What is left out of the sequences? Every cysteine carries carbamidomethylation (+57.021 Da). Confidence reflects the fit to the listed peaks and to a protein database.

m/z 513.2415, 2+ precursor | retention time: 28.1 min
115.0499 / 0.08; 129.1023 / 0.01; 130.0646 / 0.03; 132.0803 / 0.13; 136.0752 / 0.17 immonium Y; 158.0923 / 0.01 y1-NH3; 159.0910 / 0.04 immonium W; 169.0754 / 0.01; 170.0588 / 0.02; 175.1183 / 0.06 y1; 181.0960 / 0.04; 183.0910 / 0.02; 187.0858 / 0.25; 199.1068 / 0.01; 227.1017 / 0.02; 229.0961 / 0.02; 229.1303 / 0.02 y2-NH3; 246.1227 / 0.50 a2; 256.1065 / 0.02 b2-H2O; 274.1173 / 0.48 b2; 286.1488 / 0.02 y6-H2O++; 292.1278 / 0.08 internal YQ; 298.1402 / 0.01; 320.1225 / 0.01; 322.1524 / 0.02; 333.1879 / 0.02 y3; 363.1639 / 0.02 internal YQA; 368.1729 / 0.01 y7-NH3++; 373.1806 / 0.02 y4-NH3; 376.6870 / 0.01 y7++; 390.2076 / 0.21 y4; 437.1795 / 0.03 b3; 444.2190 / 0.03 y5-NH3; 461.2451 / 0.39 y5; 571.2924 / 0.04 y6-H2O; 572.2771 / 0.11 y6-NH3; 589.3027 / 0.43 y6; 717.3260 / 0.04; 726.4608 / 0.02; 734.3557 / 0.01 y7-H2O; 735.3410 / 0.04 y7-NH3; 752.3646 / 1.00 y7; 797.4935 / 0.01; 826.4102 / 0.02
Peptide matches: {"SWYQAGSAR": "secure, 99%"}
Molecular formula: C45H64N14O14; Theoretical neutral mass: 1024.4726 Da; Intensity explained: 83%; Protein: Immunoglobulin superfamily member 8 (IGSF8, Q969P0); Position in protein: 556-564; Measured neutral mass: 1024.468 Da; Order taken from the database: S1-W2, S7-A8

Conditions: Organism: Homo sapiens. Fragmented by HCD.